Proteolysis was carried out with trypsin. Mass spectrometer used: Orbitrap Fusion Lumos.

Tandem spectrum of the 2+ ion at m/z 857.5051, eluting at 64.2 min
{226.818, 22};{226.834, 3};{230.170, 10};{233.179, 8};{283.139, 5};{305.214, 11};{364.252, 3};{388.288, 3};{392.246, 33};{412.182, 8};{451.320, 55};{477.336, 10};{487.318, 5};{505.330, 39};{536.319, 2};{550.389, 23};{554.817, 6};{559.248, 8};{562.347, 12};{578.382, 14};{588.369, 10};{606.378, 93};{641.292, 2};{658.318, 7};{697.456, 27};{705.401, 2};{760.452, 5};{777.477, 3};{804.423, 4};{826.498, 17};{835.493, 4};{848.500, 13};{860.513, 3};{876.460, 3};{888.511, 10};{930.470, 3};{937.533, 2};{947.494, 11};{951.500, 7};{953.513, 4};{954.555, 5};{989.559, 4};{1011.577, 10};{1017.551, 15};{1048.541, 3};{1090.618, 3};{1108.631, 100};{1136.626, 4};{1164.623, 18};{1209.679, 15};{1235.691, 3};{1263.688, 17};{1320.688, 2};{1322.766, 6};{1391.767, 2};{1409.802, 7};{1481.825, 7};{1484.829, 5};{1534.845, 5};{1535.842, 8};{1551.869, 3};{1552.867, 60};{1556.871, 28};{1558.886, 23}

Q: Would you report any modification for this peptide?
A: Yes. What should be reported: a TMTpro tag on the N-terminus and a TMTpro tag on K10.

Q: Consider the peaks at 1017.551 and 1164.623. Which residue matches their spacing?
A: A difference of 147.072 is observed; it matches phenylalanine (F), residue mass 147.068.

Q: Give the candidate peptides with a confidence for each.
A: {"(+304.21)-SLTPGQEFVK(+304.21)": "very strong, 99%"}

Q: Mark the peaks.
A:
1108.63,y_7
606.38,b_3
451.32,y_1
505.33,b_2
392.25,b_1
697.46,y_3
550.39,y_2
1164.62,b_8
826.50,y_4
1263.69,b_9
1209.68,y_8
1017.55,b_7
578.38,a_3
848.50,parent-H2O(2+)
305.21,tag ion
888.51,b_6
477.34,a_2
588.37,b_3-H2O
1011.58,y_6
559.25,int PGQEF
412.18,int PGQE
658.32,int PGQEFV
1322.77,y_9
554.82,y_7(2+)
487.32,b_2-H2O
760.45,b_5
954.56,y_5
283.14,int PGQ
1136.63,a_8
989.56,a_7
364.25,a_1
860.51,a_6
1090.62,y_7-H2O
1235.69,a_9
937.53,y_5-NH3

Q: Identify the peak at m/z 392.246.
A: m/z 392.246 corresponds to b_1, i.e. the first residue (S), charge 1+.